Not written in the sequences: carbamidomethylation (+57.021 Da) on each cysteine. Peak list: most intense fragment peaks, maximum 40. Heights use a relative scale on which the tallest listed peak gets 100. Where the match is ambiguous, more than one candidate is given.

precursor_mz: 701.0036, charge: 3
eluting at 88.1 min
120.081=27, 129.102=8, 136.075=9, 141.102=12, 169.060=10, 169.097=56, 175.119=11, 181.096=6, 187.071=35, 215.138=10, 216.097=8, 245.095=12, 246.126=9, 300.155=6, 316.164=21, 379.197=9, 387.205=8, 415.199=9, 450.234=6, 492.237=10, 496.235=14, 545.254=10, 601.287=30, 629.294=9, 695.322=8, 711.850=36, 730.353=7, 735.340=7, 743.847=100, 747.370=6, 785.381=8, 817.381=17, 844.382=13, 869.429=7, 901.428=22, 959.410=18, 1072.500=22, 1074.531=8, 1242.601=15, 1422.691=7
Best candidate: EGLPAFPM(ox)GIIDNTHMWR
Reliability: almost certain, 99%
Mods: oxidation on M8 | Formula: C94H141N25O26S2 | Explained intensity: 85% | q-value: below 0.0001
Fragment ions:
120.081=27 [F immonium], 129.102=8 [n/a], 136.075=9 [n/a], 141.102=12 [PA-CO internal], 169.060=10 [b2-H2O], 169.097=56 [PA internal], 175.119=11 [y1], 181.096=6 [n/a], 187.071=35 [b2], 215.138=10 [n/a], 216.097=8 [NT internal], 245.095=12 [PM(ox) internal], 246.126=9 [n/a], 300.155=6 [b3], 316.164=21 [PAF internal], 379.197=9 [b4-H2O], 387.205=8 [n/a], 415.199=9 [PM(ox)GI internal], 450.234=6 [b5-H2O], 492.237=10 [y3], 496.235=14 [n/a], 545.254=10 [n/a], 601.287=30 [y15^3], 629.294=9 [y4], 695.322=8 [y11^2], 711.850=36 [y12-CH4SO^2], 730.353=7 [n/a], 735.340=7 [y12-NH3^2], 743.847=100 [y12^2], 747.370=6 [n/a], 785.381=8 [y13-CH4SO^2], 817.381=17 [y13^2], 844.382=13 [y6], 869.429=7 [y15-CH4SO^2], 901.428=22 [y15^2], 959.410=18 [y7], 1072.500=22 [y8], 1074.531=8 [n/a], 1242.601=15 [y10], 1422.691=7 [y12-CH4SO]

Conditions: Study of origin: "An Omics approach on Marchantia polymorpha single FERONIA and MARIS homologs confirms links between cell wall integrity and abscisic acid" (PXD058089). The sample material stems from Marchantia polymorpha. Conditions of this sample: run type: fraction series; material: thallus with rhizoids; pooled conditions: Tak-1, Tak-2, Mpfer-1, Mpmri-1; extract: strong cation exchange fractionation; fraction: SCX fraction 8. Digestion of the proteins employed trypsin. Mass spectrometer Q Exactive Plus, fragmentation HCD.